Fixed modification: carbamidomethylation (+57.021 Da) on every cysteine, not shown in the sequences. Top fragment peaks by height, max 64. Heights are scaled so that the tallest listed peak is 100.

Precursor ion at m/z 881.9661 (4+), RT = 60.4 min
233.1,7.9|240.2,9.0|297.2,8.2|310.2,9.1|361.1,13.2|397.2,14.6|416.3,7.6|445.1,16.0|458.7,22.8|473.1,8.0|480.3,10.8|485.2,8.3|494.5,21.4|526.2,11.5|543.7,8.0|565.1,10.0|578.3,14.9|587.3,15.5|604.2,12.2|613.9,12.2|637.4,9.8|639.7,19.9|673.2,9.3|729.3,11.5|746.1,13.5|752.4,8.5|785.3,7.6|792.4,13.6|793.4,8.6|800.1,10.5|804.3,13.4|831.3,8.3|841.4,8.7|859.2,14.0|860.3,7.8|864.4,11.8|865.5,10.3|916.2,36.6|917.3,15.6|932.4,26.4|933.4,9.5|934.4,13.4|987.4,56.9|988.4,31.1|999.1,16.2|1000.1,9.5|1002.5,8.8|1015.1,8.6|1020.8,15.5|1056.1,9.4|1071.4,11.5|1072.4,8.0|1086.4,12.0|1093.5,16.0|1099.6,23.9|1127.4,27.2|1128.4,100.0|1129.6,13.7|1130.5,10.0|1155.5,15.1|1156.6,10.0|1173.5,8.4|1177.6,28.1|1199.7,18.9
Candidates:
#1 IFFIRDPLKFPDLVHAFQPDPVTNIQDGER (0.90)
Monoisotopic mass: 3523.8252 Da; Share of listed intensity explained: 23%; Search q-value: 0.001; Source protein: Catalase X (katX, P94377); Protein positions: 165-194; Organism: Bacillus subtilis; Order not shown by the fragments: I1-D6, P7-L8, K9-Q18, P19-D20, P21-V22, N24-I25, Q26-D27, G28-R30
Identified fragments: 233.1 (a2), 361.1 (y3), 416.3 (y7++), 604.2 (y5), 792.4 (b6), 793.4 (b6 isotope), 831.3 (y7), 932.4 (y8), 933.4 (y8 isotope), 1002.5 (b8), 1093.5 (b18++), 1128.4 (y10)

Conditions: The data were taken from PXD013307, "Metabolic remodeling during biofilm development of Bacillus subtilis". The sample under study is from Bacillus subtilis subsp. subtilis NCIB 3610 = ATCC 6051 = DSM 10. The sample: strain: NCIB 3610; material: pellicle biofilm cells; time: 32 h. Digested with trypsin. Fragmentation mode: HCD. Fragment tolerance: 0.5 m/z.